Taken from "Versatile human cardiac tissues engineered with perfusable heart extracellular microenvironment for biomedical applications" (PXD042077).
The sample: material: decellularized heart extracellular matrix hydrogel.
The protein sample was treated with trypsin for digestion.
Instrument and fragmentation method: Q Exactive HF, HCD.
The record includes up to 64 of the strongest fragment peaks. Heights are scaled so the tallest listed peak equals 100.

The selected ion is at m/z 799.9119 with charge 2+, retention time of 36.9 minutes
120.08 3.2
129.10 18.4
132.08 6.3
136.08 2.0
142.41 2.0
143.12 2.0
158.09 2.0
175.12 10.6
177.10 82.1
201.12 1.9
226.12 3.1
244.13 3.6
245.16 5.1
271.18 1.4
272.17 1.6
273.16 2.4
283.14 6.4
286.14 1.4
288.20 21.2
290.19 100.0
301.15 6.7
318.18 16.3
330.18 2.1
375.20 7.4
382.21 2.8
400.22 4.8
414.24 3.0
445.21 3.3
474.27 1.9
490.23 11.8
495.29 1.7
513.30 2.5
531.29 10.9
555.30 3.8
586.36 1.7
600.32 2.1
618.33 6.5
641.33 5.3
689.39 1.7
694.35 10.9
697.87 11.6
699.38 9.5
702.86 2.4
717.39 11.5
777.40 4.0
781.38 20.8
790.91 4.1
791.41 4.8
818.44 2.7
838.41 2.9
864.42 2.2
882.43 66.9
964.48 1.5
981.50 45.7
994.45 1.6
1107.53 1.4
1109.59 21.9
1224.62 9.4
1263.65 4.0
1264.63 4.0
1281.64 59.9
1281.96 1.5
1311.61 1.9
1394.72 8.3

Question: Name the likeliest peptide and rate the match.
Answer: [Carbamidomethyl]-FLGDKVTSYGGELR
Match confidence: highly likely, 85%
Other contenders: none in contention

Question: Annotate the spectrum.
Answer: y1 +R at 175.12; y2 +L at 288.20; y4 +GE at 474.27; y5 +G at 531.29; y6 +Y at 694.35; y7 +S at 781.38; y8 +T at 882.43; y9 +V at 981.50; y10 +K at 1109.59; y10 2+ at 555.30; y11 +D at 1224.62; y12 +G at 1281.64; y12 2+ at 641.33; y13 +L at 1394.72; y13 2+ at 697.87; b2 +[Carbamidomethyl]-FL at 318.18; b3 +G at 375.20; b4 +D at 490.23; b5 +K at 618.33; b6 +V at 717.39; b7 +T at 818.44; b12 at 1311.61; y1-NH3 at 158.09; y2-NH3 at 271.18; y3-NH3 at 400.22; y8-H2O at 864.42; y9-NH3 at 964.48; b5-H2O at 600.32; b6-H2O at 699.38; a1 at 177.10; a2 at 290.19; a6 at 689.39; parent-H2O 2+ at 790.91; parent-NH3 2+ at 791.41; internal-VT at 201.12; internal-DK at 244.13; internal-LGD at 286.14; internal-GDK at 301.15; internal-LGDK at 414.24; Imm-F at 120.08; Imm-Y at 136.08

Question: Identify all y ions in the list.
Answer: y1, y2, y4, y5, y6, y7, y8, y9, y10, y11, y12 and y13.

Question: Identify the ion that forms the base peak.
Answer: The peak at m/z 290.19 is assigned to a2, which represents the first 2 residues (FL), charge 1+, minus CO.

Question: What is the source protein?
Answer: Basement membrane-specific heparan sulfate proteoglycan core protein (A0A481BCW8), residues 1000 to 1013 (other genes whose proteins hold it: 14).

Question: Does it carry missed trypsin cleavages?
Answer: missed=1; after K5.